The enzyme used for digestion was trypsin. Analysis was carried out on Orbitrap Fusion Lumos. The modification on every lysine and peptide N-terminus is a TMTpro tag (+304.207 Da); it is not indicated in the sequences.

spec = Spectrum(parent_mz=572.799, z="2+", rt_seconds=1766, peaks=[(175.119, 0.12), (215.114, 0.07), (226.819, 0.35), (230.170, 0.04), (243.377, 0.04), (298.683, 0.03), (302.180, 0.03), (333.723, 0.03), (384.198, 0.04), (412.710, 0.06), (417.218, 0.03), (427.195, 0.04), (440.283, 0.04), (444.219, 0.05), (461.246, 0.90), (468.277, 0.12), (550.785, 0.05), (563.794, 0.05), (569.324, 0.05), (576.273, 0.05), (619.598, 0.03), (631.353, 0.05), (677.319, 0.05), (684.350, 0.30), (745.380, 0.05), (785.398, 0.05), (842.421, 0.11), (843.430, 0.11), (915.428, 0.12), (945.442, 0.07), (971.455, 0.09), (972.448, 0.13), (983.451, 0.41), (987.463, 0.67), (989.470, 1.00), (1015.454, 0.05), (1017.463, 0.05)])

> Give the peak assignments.
175.119	y1
461.246	y5
576.273	y6
677.319	y7
468.277	b1
569.324	b2
684.350	b3
785.398	b4
842.421	b5
215.114	y2-NH3
444.219	y5-NH3
440.283	a1
563.794	precursor-H2O²⁺
843.430	b5+i

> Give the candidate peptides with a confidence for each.
1. YTDTGAGR: firm, 99%

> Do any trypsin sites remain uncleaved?
Count: 0.